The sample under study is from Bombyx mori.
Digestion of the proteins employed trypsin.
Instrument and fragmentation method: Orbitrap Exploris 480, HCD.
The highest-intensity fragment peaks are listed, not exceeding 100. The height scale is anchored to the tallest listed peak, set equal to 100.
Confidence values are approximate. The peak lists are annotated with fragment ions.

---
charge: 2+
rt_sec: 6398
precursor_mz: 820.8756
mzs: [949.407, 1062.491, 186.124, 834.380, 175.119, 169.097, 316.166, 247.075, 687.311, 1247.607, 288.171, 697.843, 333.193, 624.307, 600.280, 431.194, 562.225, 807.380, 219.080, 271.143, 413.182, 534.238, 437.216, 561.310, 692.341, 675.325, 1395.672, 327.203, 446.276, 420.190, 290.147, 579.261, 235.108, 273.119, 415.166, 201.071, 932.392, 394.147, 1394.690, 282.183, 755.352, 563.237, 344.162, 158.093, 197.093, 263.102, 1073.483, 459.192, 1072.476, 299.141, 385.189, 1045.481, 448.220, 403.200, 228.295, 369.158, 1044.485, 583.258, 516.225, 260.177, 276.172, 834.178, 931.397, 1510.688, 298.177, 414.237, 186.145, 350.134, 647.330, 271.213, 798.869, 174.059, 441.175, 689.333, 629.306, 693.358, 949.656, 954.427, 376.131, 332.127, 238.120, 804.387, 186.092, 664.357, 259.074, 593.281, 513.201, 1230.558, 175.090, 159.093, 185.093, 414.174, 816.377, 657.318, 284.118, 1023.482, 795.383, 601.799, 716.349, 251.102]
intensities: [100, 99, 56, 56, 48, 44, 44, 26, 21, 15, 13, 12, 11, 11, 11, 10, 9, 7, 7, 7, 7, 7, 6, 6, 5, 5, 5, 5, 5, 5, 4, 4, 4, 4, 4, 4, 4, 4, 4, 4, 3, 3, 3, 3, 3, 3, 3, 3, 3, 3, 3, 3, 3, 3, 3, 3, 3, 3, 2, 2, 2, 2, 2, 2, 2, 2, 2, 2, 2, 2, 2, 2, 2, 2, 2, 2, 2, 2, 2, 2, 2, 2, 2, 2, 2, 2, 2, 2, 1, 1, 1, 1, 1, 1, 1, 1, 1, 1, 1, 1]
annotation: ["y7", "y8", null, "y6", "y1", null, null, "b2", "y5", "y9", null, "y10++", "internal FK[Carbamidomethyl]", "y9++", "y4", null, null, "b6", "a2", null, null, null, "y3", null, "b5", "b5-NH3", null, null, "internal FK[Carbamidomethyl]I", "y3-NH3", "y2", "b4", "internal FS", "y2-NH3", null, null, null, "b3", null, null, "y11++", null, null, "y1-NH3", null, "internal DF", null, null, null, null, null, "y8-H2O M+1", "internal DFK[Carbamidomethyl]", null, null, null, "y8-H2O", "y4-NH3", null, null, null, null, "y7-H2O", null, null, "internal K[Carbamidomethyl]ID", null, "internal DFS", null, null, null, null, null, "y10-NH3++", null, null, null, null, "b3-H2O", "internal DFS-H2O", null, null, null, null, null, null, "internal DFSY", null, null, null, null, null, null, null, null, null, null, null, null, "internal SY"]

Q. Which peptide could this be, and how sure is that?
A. MDFK[Carbamidomethyl]IDFSYFDR 0.90

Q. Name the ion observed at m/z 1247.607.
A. The ion y9 gives the peak at m/z 1247.607; it corresponds to the last 9 residues (KIDFSYFDR), charge 1+.

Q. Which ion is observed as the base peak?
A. That peak, m/z 949.407, is y7: the last 7 residues (DFSYFDR), charge 1+.

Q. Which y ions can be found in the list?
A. y1, y2, y3, y4, y5, y6, y7, y8, y9, y10 and y11.